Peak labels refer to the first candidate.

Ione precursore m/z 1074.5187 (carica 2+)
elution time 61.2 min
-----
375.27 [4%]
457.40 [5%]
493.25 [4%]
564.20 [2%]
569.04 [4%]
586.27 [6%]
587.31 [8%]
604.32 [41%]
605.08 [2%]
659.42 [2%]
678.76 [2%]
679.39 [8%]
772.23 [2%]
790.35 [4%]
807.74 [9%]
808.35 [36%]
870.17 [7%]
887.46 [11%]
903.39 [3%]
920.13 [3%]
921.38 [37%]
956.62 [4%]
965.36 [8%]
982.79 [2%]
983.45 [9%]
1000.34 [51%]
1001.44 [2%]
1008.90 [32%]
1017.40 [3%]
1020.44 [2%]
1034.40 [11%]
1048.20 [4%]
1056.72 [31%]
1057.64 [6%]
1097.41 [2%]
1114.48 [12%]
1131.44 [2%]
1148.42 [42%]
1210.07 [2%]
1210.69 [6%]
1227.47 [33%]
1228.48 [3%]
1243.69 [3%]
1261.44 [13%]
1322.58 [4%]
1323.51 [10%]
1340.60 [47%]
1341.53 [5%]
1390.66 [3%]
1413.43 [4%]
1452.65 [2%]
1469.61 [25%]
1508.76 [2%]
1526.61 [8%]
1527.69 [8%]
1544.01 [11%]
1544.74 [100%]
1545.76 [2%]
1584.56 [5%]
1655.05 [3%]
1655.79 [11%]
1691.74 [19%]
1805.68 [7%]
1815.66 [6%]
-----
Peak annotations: b4 (457.40), y4 (493.25), y5 (564.20), b5-H2O (586.27), b5-NH3 (587.31), b5 (604.32), y6 (679.39), y7-H2O (790.35), y7 (808.35), b8-NH3 (870.17), b8 (887.46), y8-H2O (903.39), y8 (921.38), b9-NH3 (983.45), b9 (1000.34), b9 isotope (1001.44), y9-NH3 (1017.40), y9 (1034.40), b10-NH3 (1097.41), b10 (1114.48), y10-NH3 (1131.44), y10 (1148.42), b11-NH3 (1210.69), b11 (1227.47), b11 isotope (1228.48), y11-H2O (1243.69), y11 (1261.44), b12-H2O (1322.58), b12-NH3 (1323.51), b12 (1340.60), b12 isotope (1341.53), y12 (1390.66), b13-NH3 (1452.65), b13 (1469.61), y14-H2O (1526.61), y14-H2O isotope (1527.69), y14 (1544.74), y14 isotope (1545.76), b14 (1584.56), b15 (1655.79), y15 (1691.74), y16 (1805.68), b16 (1815.66)
Call: ITQNFPGEINLIEN[Deamidated]AC[Carbamidomethyl]NSL (very strong, 99%)
Elemental formula: C92H146N24O33S; Error: +1.1 ppm; Measured neutral mass: 2147.023 Da

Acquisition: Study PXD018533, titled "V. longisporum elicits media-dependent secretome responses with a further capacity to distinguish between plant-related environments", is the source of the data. organism=Verticillium longisporum. Proteins were proteolysed with trypsin. Precursors were fragmented using CID; instrument: LTQ Orbitrap Velos. Fragment m/z values are accurate only to about 0.5.